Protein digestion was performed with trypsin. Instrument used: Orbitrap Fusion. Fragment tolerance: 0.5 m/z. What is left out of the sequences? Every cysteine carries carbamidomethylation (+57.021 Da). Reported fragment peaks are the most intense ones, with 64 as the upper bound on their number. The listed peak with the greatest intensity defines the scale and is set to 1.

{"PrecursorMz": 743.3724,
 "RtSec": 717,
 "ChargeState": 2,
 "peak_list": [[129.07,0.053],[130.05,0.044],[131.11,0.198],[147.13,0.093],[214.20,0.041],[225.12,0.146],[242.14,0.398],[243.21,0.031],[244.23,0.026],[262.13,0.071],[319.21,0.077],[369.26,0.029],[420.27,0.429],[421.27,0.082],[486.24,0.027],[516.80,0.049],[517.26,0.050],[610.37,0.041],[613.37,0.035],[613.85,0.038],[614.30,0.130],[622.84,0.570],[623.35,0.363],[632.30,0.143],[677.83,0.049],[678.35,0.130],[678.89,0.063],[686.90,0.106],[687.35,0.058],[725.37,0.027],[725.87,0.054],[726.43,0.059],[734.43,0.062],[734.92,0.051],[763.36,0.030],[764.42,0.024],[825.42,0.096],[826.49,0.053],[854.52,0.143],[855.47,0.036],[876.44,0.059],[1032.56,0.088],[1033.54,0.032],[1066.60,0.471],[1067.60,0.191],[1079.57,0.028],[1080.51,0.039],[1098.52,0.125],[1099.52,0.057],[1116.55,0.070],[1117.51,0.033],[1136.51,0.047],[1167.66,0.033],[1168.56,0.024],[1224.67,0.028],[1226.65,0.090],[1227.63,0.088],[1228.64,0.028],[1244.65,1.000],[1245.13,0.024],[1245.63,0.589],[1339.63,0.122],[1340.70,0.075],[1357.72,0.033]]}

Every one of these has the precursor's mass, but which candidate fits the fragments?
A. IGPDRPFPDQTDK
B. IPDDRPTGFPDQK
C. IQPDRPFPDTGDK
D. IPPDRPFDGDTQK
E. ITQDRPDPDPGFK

C. Ion matches (b and y): 5 for A, 3 for B, 18 for C, 3 for D and 5 for E.

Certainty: 99%
Peaks accounted for: 129.07 (y1-H2O+), 147.13 (y1+), 214.20 (a2+), 225.12 (b2-NH3+), 242.14 (b2+), 262.13 (y2+), 319.21 (y3+), 420.27 (y4+), 421.27 (y4+ 13C), 516.80 (y9++), 517.26 (y5-H2O+), 610.37 (b5+), 614.30 (y6-H2O+), 622.84 (y11++), 632.30 (y6+), 686.90 (y12++), 734.43 (parent-H2O++), 854.52 (b7+), 855.47 (b7+ 13C), 876.44 (y8+), 1032.56 (y9+), 1033.54 (y9+ 13C), 1066.60 (b9+), 1067.60 (b9+ 13C), 1167.66 (b10+), 1168.56 (b10+ 13C), 1224.67 (b11+), 1226.65 (y11-H2O+), 1244.65 (y11+), 1339.63 (b12+), 1340.70 (b12+ 13C)